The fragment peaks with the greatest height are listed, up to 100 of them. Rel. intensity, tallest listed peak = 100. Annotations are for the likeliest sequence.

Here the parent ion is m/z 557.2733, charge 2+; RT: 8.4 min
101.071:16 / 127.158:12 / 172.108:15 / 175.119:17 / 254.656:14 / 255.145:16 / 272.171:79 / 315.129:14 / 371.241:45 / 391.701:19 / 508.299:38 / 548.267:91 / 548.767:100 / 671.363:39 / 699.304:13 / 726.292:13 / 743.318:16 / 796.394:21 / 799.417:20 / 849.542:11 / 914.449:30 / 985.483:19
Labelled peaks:
175.119: y1
272.171: y2
371.241: y3
508.299: y4
254.656: y4²⁺
671.363: y5
799.417: y6
914.449: y7
985.483: y8
315.129: b3
743.318: b6
255.145: y2-NH3
391.701: y6-NH3²⁺
726.292: b6-NH3
101.071: a1
172.108: a2
548.267: p-H2O²⁺
548.767: p-NH3²⁺
Call: QADQYHVPR
Match probability: 99%
Modifications: none | Formula: C48H72N16O15 | Theoretical neutral mass: 1112.5363 Da | Matched intensity: 91% | Source protein: Elongation factor G (fusA, A0A4P9C8N5) | Residues: 122-130 | Taxon: Eubacterium maltosivorans

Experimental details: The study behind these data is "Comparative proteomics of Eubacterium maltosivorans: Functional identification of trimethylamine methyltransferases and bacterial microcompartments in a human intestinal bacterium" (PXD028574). The sample material stems from Eubacterium maltosivorans. Cell pellets were sonicated, reduced (DTT), denatured (urea), alkylated (acrylamide), cleaned up by PAC on speedbeads, trypsin-digested overnight; peptides analysed by nanoLC-MS/MS on an Orbitrap Exploris 480. Sample details: material: cells; medium: basal medium with 2.5 g/L peptone and 2.5 g/L yeast extract; time: late exponential phase. Peptides were produced with trypsin as the protease. Spectra were acquired by HCD fragmentation; the instrument was Orbitrap Exploris 480.